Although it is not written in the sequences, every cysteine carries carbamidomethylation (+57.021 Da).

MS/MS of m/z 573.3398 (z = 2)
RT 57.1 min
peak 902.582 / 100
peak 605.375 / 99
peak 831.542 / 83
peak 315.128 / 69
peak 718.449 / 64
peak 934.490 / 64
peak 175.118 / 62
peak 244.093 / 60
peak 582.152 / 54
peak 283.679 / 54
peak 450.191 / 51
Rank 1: NEALLFIIGR, very high
PTMs: none
Formula: C53H88N14O14
Precursor mass error: +4.0 ppm
Cleavages seen: 5 of 9
Source protein: ARID domain-containing protein (let-526, J7SA49)
Species: Caenorhabditis elegans
Observed mass: 1144.665 Da
Interpreted peaks:
* 902.582 = y8
* 605.375 = y5
* 831.542 = y7
* 315.128 = b3
* 718.449 = y6
* 175.118 = y1
* 244.093 = b2

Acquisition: The sample comes from Caenorhabditis elegans. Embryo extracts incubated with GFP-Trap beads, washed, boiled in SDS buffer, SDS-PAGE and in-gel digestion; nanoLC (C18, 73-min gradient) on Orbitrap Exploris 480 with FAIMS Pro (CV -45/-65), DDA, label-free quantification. Conditions of this sample: material: embryos; treatment: heat stress (26 °C); extract: GFP-Trap immunoprecipitation. Proteins were proteolysed with trypsin. Instrument = Orbitrap Exploris 480; fragmentation = HCD.